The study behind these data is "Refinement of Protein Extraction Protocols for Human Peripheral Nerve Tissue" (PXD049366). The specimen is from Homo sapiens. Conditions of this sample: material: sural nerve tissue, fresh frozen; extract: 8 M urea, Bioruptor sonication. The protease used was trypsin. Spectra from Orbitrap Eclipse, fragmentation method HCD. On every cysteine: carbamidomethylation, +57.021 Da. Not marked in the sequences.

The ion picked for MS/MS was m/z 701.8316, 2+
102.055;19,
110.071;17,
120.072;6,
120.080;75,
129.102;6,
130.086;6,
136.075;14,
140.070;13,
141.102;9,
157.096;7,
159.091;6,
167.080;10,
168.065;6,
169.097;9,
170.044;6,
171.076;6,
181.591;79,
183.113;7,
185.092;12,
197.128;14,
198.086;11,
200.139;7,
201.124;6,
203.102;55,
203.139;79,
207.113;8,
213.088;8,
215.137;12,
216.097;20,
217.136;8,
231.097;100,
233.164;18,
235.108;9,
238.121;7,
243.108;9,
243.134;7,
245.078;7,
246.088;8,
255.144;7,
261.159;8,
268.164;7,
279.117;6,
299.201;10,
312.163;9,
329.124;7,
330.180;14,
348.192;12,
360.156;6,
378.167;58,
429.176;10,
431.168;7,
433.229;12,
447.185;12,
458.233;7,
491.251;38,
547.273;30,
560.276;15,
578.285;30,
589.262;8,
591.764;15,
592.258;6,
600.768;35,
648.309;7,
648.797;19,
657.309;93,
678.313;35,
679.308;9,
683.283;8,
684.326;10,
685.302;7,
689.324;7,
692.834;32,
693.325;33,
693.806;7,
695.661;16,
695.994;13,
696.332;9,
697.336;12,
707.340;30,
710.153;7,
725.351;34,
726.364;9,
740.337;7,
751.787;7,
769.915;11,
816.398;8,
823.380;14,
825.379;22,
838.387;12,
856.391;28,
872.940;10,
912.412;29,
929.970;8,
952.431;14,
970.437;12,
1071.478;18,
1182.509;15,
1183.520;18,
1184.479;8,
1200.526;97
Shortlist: {"TEFLSFMNTELA": "99%"}
Mods: none
Calculated monoisotopic mass: 1401.6486 Da
Precursor mass error: +0.0 ppm
Bond coverage: 9 of 11
From protein: Protein S100-A11 (S100A11, P31949)
Location: 37-48
Observed mass: 1401.649 Da
Order taken from the database: T1-E2, L11-A12
Annotation: b(2) = 231.097, b(10) = 1200.526, y(2) = 203.139, Imm-F = 120.080, b(3) = 378.167, a(2) = 203.102, b(4) = 491.251, y(6) = 678.313, b(6) = 725.351, p-NH3++ = 693.325, p-H2O++ = 692.834, b(5) = 578.285, y(5) = 547.273, b(6)-H2O = 707.340, y(8) = 912.412, b(7) = 856.391, y(7) = 825.379, int NT = 216.097, Imm-E = 102.055, b(10)-H2O isotope = 1183.520, b(9) = 1071.478, int FL-CO = 233.164, b(5)-H2O = 560.276, b(10)-H2O = 1182.509, b(8)-H2O = 952.431, int FLS-H2O = 330.180, b(8) = 970.437, y(4) = 433.229, b(7)-H2O = 838.387, int EL-CO = 215.137, int FLS = 348.192, int NT-H2O = 198.086, int SF = 235.108, int FL = 261.159, int SF-CO = 207.113, b(2)-H2O = 213.088, int EL = 243.134, int LS-H2O = 183.113, int LS = 201.124, b(3)-H2O = 360.156, int FM = 279.117